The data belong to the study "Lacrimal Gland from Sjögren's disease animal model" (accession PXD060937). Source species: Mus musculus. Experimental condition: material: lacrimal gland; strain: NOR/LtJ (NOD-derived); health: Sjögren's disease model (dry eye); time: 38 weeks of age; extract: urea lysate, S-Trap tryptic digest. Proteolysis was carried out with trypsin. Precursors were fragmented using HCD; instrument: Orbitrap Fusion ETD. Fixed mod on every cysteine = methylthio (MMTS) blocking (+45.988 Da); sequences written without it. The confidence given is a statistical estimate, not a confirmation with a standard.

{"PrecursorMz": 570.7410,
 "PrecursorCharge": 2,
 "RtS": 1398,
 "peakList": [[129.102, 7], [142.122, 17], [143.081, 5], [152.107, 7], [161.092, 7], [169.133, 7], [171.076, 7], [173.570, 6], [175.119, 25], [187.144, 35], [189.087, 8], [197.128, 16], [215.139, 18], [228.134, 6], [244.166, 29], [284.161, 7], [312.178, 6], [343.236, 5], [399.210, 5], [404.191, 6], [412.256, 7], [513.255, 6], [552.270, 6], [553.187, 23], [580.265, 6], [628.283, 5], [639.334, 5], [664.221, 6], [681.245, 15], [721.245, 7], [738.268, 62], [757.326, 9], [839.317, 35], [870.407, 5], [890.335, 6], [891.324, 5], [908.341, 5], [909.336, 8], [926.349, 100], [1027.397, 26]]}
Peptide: LTSTGQCNDR
Match confidence: confident, 99%
Not ruled out: none
Chemical formula: C42H73N15O18S2
Mass error: -2.2 ppm
Backbone bonds with an ion: 8 of 9
From protein: Fibrillin-1 (Fbn1, Q61554)
Protein positions: 1843-1852
Organism: Mus musculus
Precursor neutral mass: 1139.467 Da
Order not fixed by the main ion series: N8-D9
Assigned peaks:
161.092 TS-CO internal
171.076 TS-H2O internal
175.119 y1
187.144 a2
189.087 TS internal
197.128 b2-H2O
215.139 b2
284.161 b3-H2O
404.191 y3
553.187 y4
664.221 y5-NH3
681.245 y5
721.245 y6-NH3
738.268 y6
839.317 y7
908.341 y8-H2O
926.349 y8
1027.397 y9
Probably mixed in: LGVIEDHSNR/2 at m/z 570.29, with y4 513.255, y5 628.283, y6 757.326, y7 870.407